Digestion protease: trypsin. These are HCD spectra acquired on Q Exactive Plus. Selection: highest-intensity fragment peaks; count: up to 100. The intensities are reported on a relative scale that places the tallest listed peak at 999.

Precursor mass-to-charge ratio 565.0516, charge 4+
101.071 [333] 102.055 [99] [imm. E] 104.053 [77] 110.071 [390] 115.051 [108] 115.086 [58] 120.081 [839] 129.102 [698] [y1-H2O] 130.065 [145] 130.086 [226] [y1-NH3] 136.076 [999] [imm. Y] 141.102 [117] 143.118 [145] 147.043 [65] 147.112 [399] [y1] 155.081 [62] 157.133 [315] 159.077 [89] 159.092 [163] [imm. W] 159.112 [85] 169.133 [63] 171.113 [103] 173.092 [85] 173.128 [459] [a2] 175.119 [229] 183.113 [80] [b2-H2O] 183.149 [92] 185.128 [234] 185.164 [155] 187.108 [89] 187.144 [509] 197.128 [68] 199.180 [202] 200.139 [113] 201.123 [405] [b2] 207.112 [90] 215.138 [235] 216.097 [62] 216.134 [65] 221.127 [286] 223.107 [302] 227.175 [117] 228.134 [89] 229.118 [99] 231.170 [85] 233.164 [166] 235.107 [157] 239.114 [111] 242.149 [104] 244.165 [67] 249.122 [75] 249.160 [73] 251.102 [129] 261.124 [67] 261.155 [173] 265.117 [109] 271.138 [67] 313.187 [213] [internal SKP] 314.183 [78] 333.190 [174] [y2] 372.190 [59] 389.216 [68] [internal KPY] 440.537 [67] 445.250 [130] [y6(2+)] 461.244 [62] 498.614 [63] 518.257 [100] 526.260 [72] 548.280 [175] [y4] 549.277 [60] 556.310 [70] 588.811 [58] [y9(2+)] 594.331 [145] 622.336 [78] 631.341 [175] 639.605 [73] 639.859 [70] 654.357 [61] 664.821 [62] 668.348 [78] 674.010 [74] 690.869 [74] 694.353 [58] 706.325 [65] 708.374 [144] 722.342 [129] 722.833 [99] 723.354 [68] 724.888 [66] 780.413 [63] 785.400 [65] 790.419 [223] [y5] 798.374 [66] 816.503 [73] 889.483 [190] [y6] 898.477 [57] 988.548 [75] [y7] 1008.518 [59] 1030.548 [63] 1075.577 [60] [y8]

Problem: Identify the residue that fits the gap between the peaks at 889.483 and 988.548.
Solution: The observed gap, 99.065, agrees with the residue mass of valine (V), 99.068.

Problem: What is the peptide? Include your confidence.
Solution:
* ISYESKPYITSVVK(gg)NTWK, 99%

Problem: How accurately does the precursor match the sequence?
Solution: The mass error is -0.8 ppm, as the calculated m/z is 565.0520.

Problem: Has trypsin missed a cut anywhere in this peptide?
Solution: The peptide contains none.

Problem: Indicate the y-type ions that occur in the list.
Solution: y1, y2, y4, y5, y6, y7, y8 and y9.

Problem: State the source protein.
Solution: (thale cress) hypothetical protein (AT9943_LOCUS3214, A0A7G2E0W2), residues 154 to 171 (other genes whose proteins hold it: 4).